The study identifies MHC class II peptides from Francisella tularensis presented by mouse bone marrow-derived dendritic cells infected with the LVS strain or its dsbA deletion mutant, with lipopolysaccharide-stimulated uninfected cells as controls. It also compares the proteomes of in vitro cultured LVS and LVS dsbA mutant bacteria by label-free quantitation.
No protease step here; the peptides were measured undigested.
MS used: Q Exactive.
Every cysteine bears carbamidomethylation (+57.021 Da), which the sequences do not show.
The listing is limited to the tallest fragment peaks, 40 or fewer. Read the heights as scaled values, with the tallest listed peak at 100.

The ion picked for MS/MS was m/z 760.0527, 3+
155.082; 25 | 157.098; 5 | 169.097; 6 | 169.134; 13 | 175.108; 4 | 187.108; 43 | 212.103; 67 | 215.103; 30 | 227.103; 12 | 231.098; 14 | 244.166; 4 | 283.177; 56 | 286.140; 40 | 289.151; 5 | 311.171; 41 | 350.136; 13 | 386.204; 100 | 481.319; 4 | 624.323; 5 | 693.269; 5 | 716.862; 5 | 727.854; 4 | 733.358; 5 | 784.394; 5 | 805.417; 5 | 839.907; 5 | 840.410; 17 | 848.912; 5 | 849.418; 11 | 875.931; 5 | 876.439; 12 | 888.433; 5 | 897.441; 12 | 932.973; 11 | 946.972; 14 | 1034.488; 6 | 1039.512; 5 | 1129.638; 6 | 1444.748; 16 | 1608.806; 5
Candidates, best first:
  DVAYDEAKERASFITPVPGGVG (0.90)
PTMs: none | Formula: C101H156N26O34 | Intensity explained: 65% | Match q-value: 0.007 | Observed mass: 2277.136 Da
Peak identities:
mz,ion
386.204,y5
212.103,internal-PGG
187.108,a2
311.171,internal-VPGG
286.140,b3
215.103,b2
155.082,internal-PG
946.972,b17²⁺
350.136,internal-AYD
897.441,b16²⁺
693.269,b6
289.151,y4
848.912,b15²⁺
157.098,y2-H2O
888.433,b16-H2O²⁺
839.907,b15-H2O²⁺
175.108,y2